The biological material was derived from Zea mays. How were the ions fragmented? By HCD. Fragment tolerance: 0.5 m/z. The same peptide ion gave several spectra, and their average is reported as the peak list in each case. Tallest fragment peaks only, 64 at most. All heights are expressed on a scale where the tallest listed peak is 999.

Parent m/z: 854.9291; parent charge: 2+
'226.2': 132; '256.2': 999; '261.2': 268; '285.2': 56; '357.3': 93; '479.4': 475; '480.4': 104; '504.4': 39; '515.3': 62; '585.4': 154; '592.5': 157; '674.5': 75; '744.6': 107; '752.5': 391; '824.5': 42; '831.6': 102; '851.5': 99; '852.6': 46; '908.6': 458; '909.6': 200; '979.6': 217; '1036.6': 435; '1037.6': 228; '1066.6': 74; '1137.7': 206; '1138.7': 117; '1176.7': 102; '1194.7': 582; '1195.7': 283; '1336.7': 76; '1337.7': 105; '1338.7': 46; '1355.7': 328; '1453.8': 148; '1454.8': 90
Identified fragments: 261.2 y2+, 479.4 y4+, 592.5 y5+, 752.5 y6+, 851.5 y7+, 908.6 y8+, 979.6 y9+, 1036.6 y10+, 1137.7 y11+, 1194.7 y12+, 1453.8 y14+, 256.2 b3+, 515.3 b5+, 1176.7 y12-H2O+, 1336.7 y13-H2O+, 1337.7 y13-NH3+, 480.4 y4+ isotope, 852.6 y7+ isotope, 909.6 y8+ isotope, 1037.6 y10+ isotope, 1138.7 y11+ isotope, 1195.7 y12+ isotope, 1338.7 y13-NH3+ isotope, 1454.8 y14+ isotope
Assignment: GVVVC(cam)GTGAGVC(cam)IFANK
How sure: secure
Runners-up: none found
Calculated mass: 1707.8436 Da | Matched intensity: 83% | Residues whose order the peaks leave open: G1-V3, V4-C5, F14-A15, N16-K17